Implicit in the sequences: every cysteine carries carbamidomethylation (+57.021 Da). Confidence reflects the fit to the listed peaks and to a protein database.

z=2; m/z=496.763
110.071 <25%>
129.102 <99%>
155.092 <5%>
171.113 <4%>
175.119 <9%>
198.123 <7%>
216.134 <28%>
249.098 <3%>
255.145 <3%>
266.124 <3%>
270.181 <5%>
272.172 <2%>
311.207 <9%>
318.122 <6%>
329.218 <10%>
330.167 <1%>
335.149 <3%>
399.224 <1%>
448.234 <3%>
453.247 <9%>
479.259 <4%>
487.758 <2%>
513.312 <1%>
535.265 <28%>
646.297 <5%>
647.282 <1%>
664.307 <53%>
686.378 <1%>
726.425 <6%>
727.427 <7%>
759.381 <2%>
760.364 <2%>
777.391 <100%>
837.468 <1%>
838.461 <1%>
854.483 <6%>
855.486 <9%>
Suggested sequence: SKLESLCR - 0.99
Explained intensity: 60%
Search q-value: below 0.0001
Order not shown by the fragments: none
Interpreted peaks: y(1)+ at 175.119 | y(2)+ at 335.149 | y(3)+ at 448.234 | y(4)+ at 535.265 | y(5)+ at 664.307 | y(6)+ at 777.391 | y(7)++ at 453.247 | b(2)+ at 216.134 | b(3)+ at 329.218 | y(2)-NH3+ at 318.122 | y(5)-H2O+ at 646.297 | y(5)-NH3+ at 647.282 | y(6)-H2O+ at 759.381 | y(6)-NH3+ at 760.364 | b(2)-H2O+ at 198.123 | b(3)-H2O+ at 311.207 | precursor-H2O++ at 487.758 | LES internal at 330.167

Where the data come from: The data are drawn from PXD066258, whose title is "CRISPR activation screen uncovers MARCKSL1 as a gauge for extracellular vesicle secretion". The material is from Homo sapiens. Protein digestion was performed with trypsin. Fragmentation used: HCD.